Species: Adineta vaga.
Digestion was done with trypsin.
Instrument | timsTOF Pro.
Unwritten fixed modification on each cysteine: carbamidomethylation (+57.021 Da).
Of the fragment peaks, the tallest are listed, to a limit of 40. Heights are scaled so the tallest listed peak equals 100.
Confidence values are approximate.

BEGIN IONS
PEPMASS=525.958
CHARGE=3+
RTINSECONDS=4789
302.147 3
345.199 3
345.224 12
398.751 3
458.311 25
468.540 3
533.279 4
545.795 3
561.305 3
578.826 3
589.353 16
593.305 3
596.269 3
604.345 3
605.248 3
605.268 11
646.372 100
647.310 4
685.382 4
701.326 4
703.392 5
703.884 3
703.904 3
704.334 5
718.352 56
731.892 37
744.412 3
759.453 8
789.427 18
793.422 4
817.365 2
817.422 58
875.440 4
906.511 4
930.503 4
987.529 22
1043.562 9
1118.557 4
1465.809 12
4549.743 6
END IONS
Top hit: IGFREDVIGMIIGR
Confidence in the match: probable, 90%
PTMs: none; Elemental formula: C70H118N20O19S; Monoisotopic mass: 1574.8603 Da; Explained intensity: 77%; Cleavages seen: 8 of 13; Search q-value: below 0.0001
Peak assignments:
345.22	y3
458.31	y4
589.35	y5
646.37	y6
701.33	b6-17
703.39	y12(2+)
718.35	b6
731.89	y13(2+)
759.45	y7
789.43	a7
817.42	b7
930.50	b8
987.53	b9
1118.56	b10